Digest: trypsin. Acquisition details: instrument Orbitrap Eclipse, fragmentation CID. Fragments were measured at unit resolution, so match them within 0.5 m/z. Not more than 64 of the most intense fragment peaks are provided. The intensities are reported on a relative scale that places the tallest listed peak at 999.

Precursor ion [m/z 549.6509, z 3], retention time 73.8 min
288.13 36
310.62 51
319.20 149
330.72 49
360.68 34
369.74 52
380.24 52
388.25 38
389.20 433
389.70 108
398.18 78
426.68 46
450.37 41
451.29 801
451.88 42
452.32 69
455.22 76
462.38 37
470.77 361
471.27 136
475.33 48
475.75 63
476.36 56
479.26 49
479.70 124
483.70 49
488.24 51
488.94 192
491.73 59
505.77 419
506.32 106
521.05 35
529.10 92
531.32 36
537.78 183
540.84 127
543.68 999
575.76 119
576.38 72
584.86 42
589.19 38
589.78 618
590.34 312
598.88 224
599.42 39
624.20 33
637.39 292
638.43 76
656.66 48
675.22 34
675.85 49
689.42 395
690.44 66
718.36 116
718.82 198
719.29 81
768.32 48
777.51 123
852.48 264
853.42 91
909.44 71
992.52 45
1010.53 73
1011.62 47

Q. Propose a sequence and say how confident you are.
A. (tmtpro)-VEGVYGTWK(tmtpro)
Probability correct: 99%

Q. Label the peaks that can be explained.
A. y2^2 (319.20) | y3^2 (369.74) | y4-H2O^2 (389.20) | y4^2 (398.18) | y1 (451.29) | b6^2 (455.22) | y5-H2O^2 (470.77) | y5^2 (479.70) | b7^2 (505.77) | y6^2 (529.10) | precursor-H2O^3 (543.68) | b8-H2O^2 (589.78) | b3 (590.34) | b8^2 (598.88) | y2 (637.39) | y2 13C (638.43) | b4 (689.42) | b4 13C (690.44) | b5 (852.48) | b5 13C (853.42) | b6 (909.44) | b7-H2O (992.52) | b7 (1010.53) | b7 13C (1011.62)

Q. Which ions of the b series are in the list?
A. b3, b4, b5, b6, b7 and b8.

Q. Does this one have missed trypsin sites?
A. It has none.

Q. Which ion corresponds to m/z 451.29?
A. m/z 451.29 is due to y1, that is, the last residue (K), charge 1+.